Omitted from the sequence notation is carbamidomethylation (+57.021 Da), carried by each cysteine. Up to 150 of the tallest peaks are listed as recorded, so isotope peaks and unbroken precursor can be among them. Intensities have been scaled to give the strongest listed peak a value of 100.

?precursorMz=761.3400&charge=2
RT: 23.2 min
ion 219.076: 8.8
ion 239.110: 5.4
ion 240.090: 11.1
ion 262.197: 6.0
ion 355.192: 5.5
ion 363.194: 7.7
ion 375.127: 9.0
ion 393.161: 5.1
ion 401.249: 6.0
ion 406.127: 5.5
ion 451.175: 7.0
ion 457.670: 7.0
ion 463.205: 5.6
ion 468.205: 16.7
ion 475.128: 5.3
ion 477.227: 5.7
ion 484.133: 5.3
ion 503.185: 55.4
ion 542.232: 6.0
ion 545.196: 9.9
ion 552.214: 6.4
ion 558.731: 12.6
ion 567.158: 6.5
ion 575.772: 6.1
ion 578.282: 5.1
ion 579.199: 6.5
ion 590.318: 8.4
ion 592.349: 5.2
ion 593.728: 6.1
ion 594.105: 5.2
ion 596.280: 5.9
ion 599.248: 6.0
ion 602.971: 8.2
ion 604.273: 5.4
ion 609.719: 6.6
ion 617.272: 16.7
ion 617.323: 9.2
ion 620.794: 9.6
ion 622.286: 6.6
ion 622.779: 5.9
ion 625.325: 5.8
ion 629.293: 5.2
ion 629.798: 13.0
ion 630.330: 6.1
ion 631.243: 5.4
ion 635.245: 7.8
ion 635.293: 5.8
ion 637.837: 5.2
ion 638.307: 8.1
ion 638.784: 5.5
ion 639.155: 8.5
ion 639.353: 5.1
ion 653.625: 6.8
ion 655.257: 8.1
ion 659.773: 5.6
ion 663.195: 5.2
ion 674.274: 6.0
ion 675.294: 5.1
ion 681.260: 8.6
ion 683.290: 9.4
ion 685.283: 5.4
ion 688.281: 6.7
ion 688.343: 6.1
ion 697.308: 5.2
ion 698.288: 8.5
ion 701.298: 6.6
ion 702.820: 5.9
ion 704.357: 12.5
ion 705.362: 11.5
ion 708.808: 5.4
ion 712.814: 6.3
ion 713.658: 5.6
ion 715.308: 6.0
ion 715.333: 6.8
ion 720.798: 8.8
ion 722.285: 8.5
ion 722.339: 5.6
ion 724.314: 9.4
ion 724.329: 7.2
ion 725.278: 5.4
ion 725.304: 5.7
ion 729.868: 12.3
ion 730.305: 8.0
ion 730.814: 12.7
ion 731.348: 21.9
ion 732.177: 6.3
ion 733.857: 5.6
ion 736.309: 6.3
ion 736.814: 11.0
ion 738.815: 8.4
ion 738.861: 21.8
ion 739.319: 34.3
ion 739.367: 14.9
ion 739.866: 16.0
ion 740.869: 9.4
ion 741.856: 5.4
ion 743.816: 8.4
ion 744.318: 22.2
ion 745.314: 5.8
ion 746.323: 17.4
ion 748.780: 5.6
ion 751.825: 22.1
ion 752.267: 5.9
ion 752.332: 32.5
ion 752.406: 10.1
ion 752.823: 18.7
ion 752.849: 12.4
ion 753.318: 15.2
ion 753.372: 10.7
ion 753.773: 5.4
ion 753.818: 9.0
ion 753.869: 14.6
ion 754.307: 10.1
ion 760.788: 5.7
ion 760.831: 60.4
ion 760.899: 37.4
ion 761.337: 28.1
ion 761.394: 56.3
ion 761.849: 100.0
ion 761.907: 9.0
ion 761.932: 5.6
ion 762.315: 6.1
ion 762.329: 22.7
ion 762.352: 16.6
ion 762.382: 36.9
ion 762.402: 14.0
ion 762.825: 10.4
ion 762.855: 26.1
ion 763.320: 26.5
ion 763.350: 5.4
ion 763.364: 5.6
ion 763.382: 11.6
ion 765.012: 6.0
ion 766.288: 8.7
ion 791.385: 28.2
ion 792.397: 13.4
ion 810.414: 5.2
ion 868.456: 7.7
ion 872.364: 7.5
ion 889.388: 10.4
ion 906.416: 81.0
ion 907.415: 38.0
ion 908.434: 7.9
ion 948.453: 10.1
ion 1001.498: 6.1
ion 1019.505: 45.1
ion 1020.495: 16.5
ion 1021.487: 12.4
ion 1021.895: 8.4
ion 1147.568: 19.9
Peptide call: DMQQLDSNLNSTR (99%)
Modified residues: none | Chemical formula: C59H100N20O25S | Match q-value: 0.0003 | Observed mass: 1520.665 Da | Residues the ladder does not order: D1-M2, L9-N10, S11-R13
Annotation:
m/z 219.076: a2+
m/z 363.194: y3+
m/z 375.127: b3+
m/z 503.185: b4+
m/z 590.318: y5+
m/z 599.248: b5-NH3+
m/z 629.798: y11-NH3++
m/z 638.307: y11++
m/z 704.357: y6+
m/z 705.362: y6+ isotope
m/z 752.332: prec-H2O++
m/z 761.337: prec++
m/z 791.385: y7+
m/z 889.388: y8-NH3+
m/z 906.416: y8+
m/z 907.415: y8+ isotope
m/z 1001.498: y9-H2O+
m/z 1019.505: y9+
m/z 1147.568: y10+

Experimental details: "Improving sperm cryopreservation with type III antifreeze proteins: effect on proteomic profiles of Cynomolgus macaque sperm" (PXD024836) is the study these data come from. Experimental condition: organism: Macaca fascicularis; material: sperm. Protease used: trypsin. Instrument: timsTOF Pro.